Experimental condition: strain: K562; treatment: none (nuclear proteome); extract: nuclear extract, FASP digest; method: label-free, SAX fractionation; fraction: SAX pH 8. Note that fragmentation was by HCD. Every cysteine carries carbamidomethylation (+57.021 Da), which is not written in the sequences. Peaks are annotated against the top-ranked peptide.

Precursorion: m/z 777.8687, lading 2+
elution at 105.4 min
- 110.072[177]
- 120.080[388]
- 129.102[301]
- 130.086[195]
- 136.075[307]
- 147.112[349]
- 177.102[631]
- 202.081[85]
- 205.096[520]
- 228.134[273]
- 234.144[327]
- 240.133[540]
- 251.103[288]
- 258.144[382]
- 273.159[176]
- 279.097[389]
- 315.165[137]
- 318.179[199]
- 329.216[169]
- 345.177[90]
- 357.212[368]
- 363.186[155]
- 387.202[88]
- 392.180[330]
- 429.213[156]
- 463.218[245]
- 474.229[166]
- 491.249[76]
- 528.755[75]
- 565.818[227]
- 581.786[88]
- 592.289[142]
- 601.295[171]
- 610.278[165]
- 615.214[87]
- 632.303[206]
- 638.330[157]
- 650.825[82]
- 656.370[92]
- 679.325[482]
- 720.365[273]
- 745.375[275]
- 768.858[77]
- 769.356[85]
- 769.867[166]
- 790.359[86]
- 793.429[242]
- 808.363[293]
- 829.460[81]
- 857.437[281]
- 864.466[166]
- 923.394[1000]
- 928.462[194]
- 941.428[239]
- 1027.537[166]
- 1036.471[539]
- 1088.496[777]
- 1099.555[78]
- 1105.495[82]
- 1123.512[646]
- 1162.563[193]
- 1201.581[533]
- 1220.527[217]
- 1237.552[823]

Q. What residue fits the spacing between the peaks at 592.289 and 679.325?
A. Gap of 87.036 observed, consistent with residue mass 87.032 for serine (S).

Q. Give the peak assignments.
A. y1 +K 147.11; y2 +S 234.14; y3 +E 363.19; y4 +Q 491.25; y5 +T 592.29; y6 +S 679.33; y7 +E 808.36; y8 +D 923.39; y9 +L 1036.47; y10 +S 1123.51; y11 +N 1237.55; b2 +GF 205.10; b3 +I 318.18; y1-H2O 129.10; y1-NH3 130.09; y3-H2O 345.18; y7-H2O 790.36; y10-H2O 1105.50; y11-NH3 1220.53; y11-H2O²⁺ 610.28; a2 177.10; prec-H2O²⁺ 768.86; prec-NH3²⁺ 769.36; int NS 202.08; int IN 228.13; int INS 315.17; imm. F 120.08

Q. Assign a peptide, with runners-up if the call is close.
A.
1. GFINSLDESTQESK, 0.99

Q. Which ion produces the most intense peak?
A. m/z 923.394 is due to y8, that is, the last 8 residues (DESTQESK), charge 1+.

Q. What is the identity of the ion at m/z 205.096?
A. That peak, m/z 205.096, is b2: the first 2 residues (GF), charge 1+.